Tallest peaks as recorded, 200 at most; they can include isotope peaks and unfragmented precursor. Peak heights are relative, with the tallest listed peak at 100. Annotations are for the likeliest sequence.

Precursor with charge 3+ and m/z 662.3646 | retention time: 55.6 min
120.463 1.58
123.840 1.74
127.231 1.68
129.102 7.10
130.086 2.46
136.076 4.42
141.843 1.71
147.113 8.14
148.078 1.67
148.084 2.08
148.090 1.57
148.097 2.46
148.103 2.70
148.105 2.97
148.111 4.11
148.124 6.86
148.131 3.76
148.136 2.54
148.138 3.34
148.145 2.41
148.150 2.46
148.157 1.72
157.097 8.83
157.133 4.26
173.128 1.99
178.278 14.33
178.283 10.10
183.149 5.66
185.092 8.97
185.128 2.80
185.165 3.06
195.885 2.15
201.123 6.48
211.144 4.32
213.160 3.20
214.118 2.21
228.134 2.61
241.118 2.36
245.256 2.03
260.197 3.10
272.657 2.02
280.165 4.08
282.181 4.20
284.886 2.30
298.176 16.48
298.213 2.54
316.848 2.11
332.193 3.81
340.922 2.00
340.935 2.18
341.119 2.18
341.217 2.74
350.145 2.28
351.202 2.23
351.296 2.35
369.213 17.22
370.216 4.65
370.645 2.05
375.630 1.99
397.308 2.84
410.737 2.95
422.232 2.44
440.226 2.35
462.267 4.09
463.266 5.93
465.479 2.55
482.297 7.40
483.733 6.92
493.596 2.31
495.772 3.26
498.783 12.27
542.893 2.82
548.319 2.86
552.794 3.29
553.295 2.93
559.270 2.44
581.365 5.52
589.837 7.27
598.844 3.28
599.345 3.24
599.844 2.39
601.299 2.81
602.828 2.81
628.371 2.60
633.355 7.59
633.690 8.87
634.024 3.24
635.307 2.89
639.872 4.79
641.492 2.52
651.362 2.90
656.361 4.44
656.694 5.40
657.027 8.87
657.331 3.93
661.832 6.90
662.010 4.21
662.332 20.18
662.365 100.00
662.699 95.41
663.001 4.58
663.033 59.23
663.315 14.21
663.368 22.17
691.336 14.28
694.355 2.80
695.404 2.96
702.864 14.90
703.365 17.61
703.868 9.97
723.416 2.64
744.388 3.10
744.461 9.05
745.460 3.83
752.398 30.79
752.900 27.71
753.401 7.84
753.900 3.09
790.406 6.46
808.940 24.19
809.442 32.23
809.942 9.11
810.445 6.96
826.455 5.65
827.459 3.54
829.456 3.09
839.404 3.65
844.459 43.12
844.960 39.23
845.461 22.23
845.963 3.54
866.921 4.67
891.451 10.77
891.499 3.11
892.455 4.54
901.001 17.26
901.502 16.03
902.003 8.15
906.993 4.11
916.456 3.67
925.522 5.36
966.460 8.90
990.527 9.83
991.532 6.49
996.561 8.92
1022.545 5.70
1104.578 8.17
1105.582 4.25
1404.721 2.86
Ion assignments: 129.102 [y1-H2O], 130.086 [y1-NH3], 136.076 [Imm-Y], 147.113 [y1], 157.097 [a2], 157.133 [IA-CO internal], 183.149 [PI-CO internal], 185.092 [b2], 185.128 [IA internal], 185.165 [LV-CO internal], 211.144 [PI internal], 213.160 [LV internal], 214.118 [VN internal], 280.165 [b3-H2O], 282.181 [PIA internal], 298.176 [b3], 298.213 [IAL internal], 332.193 [y3], 341.217 [a4], 351.202 [b4-H2O], 369.213 [b4], 370.216 [b4 13C], 482.297 [b5], 495.772 [y8²⁺], 552.794 [y9²⁺], 553.295 [y9²⁺ 13C], 581.365 [b6], 633.355 [y17³⁺], 633.690 [y17³⁺ 13C], 634.024 [y17³⁺ 13C2], 656.361 [precursor-H2O³⁺], 656.694 [precursor-H2O³⁺ 13C], 657.027 [precursor-H2O³⁺ 13C2], 662.365 [precursor³⁺], 662.699 [precursor³⁺ 13C], 663.033 [precursor³⁺ 13C2], 663.368 [precursor³⁺ 13C3], 694.355 [y12-NH3²⁺], 695.404 [b7], 702.864 [y12²⁺], 703.365 [y12²⁺ 13C], 703.868 [y12²⁺ 13C2], 752.398 [y13²⁺], 752.900 [y13²⁺ 13C], 753.401 [y13²⁺ 13C2], 753.900 [y13²⁺ 13C3], 808.940 [y14²⁺], 809.442 [y14²⁺ 13C], 809.942 [y14²⁺ 13C2], 810.445 [y14²⁺ 13C3], 844.459 [y15²⁺], 844.960 [y15²⁺ 13C], 845.461 [y15²⁺ 13C2], 845.963 [y15²⁺ 13C3], 901.001 [y16²⁺], 901.502 [y16²⁺ 13C], 902.003 [y16²⁺ 13C2], 990.527 [y8], 991.532 [y8 13C], 1104.578 [y9], 1105.582 [y9 13C], 1404.721 [y12]
Sequence: SPIALVNSVNPYRIEGQK
Assignment confidence: very high
Calculated monoisotopic mass: 1984.0742 Da
Bond coverage: 11 of 17
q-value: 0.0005
Residues the ladder does not order: S8-V9, P11-E15, G16-Q17

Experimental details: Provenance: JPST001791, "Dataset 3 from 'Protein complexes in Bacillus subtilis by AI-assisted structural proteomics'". The specimen is from Bacillus subtilis subsp. subtilis str. 168. Conditions of this sample: strain: 168; material: cells, soluble proteome; treatment: in-cell crosslinking with DSSO; extract: crosslinked peptides enriched by cation exchange and size exclusion chromatography. Proteins were digested with trypsin. The instrument used was Orbitrap Fusion Lumos.